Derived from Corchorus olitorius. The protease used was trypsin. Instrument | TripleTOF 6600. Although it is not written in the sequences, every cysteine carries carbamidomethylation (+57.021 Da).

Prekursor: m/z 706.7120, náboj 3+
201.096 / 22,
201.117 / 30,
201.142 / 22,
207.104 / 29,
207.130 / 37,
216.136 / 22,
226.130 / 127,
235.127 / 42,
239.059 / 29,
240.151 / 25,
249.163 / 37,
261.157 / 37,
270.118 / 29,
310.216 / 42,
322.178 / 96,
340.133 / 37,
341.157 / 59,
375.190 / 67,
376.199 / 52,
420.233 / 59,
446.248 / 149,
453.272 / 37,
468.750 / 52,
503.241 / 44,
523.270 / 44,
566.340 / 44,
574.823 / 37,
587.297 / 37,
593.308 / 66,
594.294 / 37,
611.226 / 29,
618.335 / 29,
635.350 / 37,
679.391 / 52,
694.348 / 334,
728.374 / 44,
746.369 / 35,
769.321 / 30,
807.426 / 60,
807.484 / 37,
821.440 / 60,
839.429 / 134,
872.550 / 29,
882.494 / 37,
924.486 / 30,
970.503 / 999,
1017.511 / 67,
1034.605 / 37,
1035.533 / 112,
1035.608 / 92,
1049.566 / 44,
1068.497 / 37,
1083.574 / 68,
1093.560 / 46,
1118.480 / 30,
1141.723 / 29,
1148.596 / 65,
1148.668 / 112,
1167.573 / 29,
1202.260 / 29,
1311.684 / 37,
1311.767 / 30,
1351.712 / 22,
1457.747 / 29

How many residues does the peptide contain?
Residue count: 19.

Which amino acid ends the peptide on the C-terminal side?
K, that is, lysine.

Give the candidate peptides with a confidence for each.
1) LPQNLGDTPVLYLTFANNK [very strong, 99%]

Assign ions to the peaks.
y2+ 261.16 | int. PVL 310.22 | b3-NH3+ 322.18 | y3+ 375.19 | y4+ 446.25 | b5+ 566.34 | y5+ 593.31 | y6+ 694.35 | y7+ 807.43 | b8-H2O+ 821.44 | b8+ 839.43 | y8+ 970.50 | b10-H2O+ 1017.51 | b10+ 1035.53 | y9+ 1083.57 | b11+ 1148.60 | b12+ 1311.68

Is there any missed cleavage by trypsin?
There are none.

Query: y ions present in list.
y2, y3, y4, y5, y6, y7, y8 and y9.

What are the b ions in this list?
b5, b8, b10, b11 and b12.